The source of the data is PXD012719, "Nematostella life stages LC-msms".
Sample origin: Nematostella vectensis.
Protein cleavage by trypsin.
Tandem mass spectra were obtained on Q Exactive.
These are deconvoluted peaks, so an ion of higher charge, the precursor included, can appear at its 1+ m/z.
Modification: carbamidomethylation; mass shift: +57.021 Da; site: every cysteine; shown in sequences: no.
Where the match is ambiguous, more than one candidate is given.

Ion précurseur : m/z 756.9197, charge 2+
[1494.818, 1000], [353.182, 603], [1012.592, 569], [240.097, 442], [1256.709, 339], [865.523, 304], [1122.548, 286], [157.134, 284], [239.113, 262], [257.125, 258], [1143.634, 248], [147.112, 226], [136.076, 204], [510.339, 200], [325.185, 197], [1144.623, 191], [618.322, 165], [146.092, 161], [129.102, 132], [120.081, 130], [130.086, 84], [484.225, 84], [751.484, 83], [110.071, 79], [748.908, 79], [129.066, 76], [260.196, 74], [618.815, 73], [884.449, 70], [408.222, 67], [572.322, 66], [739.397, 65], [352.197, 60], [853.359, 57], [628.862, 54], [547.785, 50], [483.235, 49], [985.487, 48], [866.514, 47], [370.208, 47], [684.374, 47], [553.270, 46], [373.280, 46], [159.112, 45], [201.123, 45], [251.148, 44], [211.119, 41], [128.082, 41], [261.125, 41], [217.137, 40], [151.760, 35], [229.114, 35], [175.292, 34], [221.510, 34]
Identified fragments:
110.071 → imm(H)
120.081 → imm(F)
129.102 → y1-H2O
130.086 → y1-NH3
147.112 → y1
239.113 → b2-H2O
240.097 → b2-NH3
251.148 → HL internal
257.125 → b2
260.196 → y2
352.197 → b3-H2O
353.182 → b3-NH3
370.208 → b3
373.280 → y3
483.235 → b4-H2O
484.225 → b4-NH3
510.339 → y4
572.322 → y9++
618.322 → b10-H2O++
618.815 → b10-NH3++
628.862 → y10++
684.374 → y11-NH3++
751.484 → y6
865.523 → y7
985.487 → b8-H2O
1012.592 → y8
1122.548 → b9-H2O
1143.634 → y9
1256.709 → y10
Peptide: QQIMFNLQHLIK [confident, 99%]
Modifications: none
Monoisotopic mass: 1511.8283 Da
Precursor error: -2.3 ppm
Cleavages seen: 9 of 11
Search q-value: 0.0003